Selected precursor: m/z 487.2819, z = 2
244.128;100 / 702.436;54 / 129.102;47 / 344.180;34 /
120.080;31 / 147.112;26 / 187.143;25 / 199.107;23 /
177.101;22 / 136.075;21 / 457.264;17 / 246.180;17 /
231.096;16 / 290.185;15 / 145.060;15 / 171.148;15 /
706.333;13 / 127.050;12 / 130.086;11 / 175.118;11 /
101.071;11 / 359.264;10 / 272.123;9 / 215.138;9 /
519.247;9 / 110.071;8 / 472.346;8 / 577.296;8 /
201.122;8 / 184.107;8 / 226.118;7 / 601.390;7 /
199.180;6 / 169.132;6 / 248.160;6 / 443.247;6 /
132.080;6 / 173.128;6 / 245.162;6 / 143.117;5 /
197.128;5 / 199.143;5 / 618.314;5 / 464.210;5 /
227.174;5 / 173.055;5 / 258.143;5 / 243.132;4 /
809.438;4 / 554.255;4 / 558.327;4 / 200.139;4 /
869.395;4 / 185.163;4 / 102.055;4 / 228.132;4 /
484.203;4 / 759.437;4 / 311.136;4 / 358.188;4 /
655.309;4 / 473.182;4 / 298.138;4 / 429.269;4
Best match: [+57.0215]-DVTEIIVK - 50%; else D[+57.0215]VTEIIVK - 40%
Protein's organism: Dictyostelium discoideum | Observed mass: 972.549 Da
Assignments (best match): 102.055 is E immonium, 129.102 is y1-H2O+, 130.086 is y1-NH3+, 145.060 is a1+, 147.112 is y1+, 173.055 is b1+, 244.128 is a2+, 246.180 is y2+, 272.123 is b2+, 344.180 is int. TEI, 359.264 is y3+, 443.247 is int. VTEI, 457.264 is int. TEII, 472.346 is y4+, 484.203 is b4-H2O+, 601.390 is y5+, 702.436 is y6+, 809.438 is b7-H2O+

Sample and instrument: The study covers Dictyostelium discoideum and Salmonella enterica subsp. enterica serovar Typhimurium str. 14028S. Conditions of this sample: fraction: gel slice 6. Protease for the digest: trypsin. The peptide ions were fragmented by HCD; the mass spectrometer was Q Exactive.